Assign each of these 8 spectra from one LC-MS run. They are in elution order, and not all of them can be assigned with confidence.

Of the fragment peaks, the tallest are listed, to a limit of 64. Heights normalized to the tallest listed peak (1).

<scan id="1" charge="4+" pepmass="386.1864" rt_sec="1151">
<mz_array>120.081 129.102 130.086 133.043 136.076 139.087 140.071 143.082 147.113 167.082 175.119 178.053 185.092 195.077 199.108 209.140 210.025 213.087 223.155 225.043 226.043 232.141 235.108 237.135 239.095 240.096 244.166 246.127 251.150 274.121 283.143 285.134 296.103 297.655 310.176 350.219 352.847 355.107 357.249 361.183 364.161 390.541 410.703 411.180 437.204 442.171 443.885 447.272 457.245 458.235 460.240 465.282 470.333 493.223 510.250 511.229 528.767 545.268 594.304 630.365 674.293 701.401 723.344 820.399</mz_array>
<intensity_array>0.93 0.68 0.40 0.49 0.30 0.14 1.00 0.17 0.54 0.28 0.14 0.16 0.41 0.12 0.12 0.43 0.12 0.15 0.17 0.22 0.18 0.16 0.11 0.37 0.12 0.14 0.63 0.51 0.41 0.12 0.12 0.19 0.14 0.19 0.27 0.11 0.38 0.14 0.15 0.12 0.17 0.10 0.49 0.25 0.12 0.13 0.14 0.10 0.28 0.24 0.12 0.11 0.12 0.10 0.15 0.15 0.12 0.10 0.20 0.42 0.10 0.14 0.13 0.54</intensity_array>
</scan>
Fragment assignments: no ion series assigned
Top candidate: unidentified

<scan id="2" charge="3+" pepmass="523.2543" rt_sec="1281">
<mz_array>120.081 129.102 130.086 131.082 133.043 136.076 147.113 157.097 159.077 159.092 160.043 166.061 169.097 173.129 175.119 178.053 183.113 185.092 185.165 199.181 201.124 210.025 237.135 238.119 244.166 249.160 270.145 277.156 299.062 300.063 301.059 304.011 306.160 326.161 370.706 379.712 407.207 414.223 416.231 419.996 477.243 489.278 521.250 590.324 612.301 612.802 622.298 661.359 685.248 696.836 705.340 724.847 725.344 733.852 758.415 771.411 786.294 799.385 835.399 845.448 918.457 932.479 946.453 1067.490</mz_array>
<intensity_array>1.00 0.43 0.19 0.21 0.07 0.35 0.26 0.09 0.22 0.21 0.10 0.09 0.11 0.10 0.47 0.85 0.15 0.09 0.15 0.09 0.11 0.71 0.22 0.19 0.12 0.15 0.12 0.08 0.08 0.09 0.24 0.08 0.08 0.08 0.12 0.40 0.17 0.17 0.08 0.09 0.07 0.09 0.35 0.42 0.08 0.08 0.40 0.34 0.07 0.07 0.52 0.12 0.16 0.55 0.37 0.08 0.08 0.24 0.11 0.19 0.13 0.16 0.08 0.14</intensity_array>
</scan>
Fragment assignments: 175.119 = y1 +R | 306.160 = y2 +M | 407.207 = y3 +T | 521.250 = y4 +N | 622.298 = y5 +T | 1067.490 = y10 | 612.301 = y11++ +R | 705.340 = y12++ +W | 733.852 = y13++ +G | 159.077 = b2 +TG | 799.385 = b8 | 946.453 = b9 +F | 724.847 = y13-H2O++ | 131.082 = a2 | 918.457 = a9 | 120.081 = imm. F | 159.092 = imm. W | 612.802 = y11++ isotope | 725.344 = y13-H2O++ isotope
Top candidate: TGWRPGSGFTNTMR
P(correct): 99%
Organism: Homo sapiens

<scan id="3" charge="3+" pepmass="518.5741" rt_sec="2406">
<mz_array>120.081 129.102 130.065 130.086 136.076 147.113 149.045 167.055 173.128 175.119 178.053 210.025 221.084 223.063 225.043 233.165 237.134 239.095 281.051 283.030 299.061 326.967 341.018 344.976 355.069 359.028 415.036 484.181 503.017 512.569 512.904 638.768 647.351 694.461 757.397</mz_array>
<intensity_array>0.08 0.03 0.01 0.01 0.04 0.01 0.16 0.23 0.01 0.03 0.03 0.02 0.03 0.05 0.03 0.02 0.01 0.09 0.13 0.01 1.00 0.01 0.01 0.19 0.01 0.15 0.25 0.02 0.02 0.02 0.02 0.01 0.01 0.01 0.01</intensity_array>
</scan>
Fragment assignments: no ion series assigned
Top candidate: unknown

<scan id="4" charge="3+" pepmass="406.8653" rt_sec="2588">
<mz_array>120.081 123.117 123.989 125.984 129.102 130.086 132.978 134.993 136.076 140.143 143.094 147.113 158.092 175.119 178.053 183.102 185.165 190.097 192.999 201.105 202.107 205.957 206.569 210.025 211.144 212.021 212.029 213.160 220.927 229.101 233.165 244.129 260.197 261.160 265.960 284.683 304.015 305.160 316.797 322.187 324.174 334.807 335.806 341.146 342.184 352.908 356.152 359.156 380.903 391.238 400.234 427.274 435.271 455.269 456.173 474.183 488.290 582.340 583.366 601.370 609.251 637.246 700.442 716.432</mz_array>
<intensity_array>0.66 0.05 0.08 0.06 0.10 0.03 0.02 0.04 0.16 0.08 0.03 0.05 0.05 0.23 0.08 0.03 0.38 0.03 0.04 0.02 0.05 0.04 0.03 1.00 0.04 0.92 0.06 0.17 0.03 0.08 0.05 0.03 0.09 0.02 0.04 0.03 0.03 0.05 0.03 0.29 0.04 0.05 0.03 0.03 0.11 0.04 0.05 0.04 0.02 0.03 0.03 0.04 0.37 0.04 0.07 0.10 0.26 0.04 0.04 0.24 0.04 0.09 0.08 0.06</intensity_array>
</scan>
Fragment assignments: 175.119 = y1 +R | 322.187 = y2 +F | 435.271 = y3 +L | 582.340 = y4 +F | 359.156 = b3 +DDK | 474.183 = b4 +D | 637.246 = b5 +Y | 158.092 = y1-NH3 | 305.160 = y2-NH3 | 341.146 = b3-H2O | 456.173 = b4-H2O | 609.251 = a5 | 120.081 = imm. F | 136.076 = imm. Y
Top candidate: DDKDYFLFR
P(correct): 99%
Organism: Homo sapiens

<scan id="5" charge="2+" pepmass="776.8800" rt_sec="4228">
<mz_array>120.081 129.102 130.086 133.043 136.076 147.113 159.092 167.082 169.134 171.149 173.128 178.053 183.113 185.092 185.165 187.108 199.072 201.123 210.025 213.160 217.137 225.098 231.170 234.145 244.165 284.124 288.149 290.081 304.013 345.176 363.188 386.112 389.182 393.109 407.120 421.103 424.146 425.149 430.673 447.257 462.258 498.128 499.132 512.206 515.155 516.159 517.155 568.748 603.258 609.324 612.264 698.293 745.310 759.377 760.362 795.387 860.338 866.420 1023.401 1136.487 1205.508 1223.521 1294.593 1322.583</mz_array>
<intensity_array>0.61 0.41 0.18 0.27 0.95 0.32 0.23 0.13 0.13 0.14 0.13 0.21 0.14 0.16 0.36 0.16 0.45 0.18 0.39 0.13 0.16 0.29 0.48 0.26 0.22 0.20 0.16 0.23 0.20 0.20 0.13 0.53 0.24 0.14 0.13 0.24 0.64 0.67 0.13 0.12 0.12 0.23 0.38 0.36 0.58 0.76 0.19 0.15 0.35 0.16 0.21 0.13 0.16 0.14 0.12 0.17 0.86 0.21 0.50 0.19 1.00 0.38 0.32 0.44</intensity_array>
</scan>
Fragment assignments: 231.170 = y2 +VL | 288.149 = b2 +RM | 745.310 = b6 | 860.338 = b7 +D | 430.673 = b7++ | 1023.401 = b8 +Y | 512.206 = b8++ | 1136.487 = b9 +L | 568.748 = b9++ | 1223.521 = b10 +S | 612.264 = b10++ | 1322.583 = b11 +V | 213.160 = y2-H2O | 1205.508 = b10-H2O | 603.258 = b10-H2O++ | 1294.593 = a11 | 133.043 = imm. C(cam) | 136.076 = imm. Y
Top candidate: RMPC[+57.0215]AEDYLSVVL
P(correct): 99%
Organism: Homo sapiens

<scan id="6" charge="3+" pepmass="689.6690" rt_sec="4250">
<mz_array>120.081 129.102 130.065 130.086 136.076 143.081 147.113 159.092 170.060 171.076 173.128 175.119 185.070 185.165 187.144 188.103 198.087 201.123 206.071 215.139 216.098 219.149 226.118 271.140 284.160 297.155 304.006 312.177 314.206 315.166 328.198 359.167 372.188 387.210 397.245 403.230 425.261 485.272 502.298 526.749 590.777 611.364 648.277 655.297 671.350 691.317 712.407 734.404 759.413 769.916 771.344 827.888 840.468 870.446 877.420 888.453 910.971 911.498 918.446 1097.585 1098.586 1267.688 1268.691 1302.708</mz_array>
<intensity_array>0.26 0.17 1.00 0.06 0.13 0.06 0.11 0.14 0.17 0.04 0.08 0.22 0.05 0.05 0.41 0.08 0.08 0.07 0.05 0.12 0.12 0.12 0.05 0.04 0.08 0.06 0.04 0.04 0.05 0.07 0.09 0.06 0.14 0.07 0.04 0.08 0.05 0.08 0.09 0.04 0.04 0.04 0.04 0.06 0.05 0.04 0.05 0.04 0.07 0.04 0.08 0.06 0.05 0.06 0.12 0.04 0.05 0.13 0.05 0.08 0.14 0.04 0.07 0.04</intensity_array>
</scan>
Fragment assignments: 175.119 = y1 +R | 403.230 = y3 +VE | 502.298 = y4 +V | 759.413 = y6 +AW | 216.098 = b2 +NT | 315.166 = b3 +V | 485.272 = y4-NH3 | 671.350 = y5-NH3 | 198.087 = b2-H2O | 297.155 = b3-H2O | 188.103 = a2 | 120.081 = imm. F | 159.092 = imm. W
Top candidate: NTVVLFVPQQEAWVVER plus an iron(III) ion in place of three protons (+52.911 Da), site not determined
P(correct): 40%
Close rivals: something else (prob. 60%)

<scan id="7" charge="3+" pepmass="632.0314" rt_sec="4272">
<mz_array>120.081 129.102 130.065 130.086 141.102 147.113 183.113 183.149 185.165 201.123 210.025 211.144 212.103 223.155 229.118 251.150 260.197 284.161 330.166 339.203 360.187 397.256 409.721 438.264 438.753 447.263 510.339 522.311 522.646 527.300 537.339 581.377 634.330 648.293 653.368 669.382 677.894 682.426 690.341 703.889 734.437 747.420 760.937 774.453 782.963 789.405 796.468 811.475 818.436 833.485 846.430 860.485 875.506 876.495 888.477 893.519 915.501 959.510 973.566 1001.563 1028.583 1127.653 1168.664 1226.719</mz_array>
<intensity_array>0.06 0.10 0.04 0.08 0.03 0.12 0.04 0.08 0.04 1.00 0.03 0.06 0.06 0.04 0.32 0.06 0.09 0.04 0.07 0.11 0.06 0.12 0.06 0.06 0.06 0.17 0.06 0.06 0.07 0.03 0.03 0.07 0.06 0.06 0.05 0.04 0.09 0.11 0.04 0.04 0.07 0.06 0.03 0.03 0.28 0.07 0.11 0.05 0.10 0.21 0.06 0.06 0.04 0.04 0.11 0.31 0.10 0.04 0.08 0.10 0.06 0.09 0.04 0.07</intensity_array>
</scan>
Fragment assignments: no ion series assigned
Top candidate: no peptide assigned

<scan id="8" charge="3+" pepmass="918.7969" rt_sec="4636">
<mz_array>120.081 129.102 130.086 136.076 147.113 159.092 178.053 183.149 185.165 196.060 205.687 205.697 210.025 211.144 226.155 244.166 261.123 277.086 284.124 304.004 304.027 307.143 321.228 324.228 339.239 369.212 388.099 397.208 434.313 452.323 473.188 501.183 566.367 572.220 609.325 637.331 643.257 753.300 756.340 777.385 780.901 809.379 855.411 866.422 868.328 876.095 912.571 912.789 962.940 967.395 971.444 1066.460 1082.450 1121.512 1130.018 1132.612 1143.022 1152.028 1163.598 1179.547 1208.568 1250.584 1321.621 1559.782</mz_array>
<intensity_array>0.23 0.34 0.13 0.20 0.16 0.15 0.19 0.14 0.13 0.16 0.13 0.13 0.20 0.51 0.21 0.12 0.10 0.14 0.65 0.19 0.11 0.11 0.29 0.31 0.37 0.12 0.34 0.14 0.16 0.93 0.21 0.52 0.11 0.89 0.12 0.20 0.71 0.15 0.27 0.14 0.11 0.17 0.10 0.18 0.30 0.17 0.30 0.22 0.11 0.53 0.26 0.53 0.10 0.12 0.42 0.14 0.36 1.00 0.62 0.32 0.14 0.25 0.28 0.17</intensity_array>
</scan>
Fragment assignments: 147.113 = y1 +K | 637.331 = y6 | 809.379 = y8 +GD | 971.444 = y20++ | 1152.028 = y23++ +PYT | 1208.568 = y24++ +L | 876.095 = y26+++ +PL | 226.155 = b2 +KP | 339.239 = b3 +L | 452.323 = b4 +L | 129.102 = y1-H2O | 130.086 = y1-NH3 | 962.940 = y20-NH3++ | 1143.022 = y23-H2O++ | 321.228 = b3-H2O | 434.313 = b4-H2O | 912.789 = precursor-H2O+++ | 324.228 = internal-PLL | 120.081 = imm. F | 136.076 = imm. Y
Top candidate: KPLLPYTPGSDVAGVIEAVGDNASAFK + a calcium ion in place of two protons (+37.947 Da) (site open)
P(correct): 40%
Close rivals: something else (prob. 60%)

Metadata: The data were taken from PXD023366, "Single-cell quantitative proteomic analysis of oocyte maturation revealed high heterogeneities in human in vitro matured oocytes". This sample is of Homo sapiens origin. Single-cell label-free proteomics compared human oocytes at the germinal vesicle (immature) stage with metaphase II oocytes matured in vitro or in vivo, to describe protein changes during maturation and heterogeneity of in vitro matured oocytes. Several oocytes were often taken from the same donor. The sample: material: oocyte (single cell); time: germinal vesicle stage; treatment: none (immature). For digestion, trypsin was used. Acquisition: HCD on Q Exactive HF.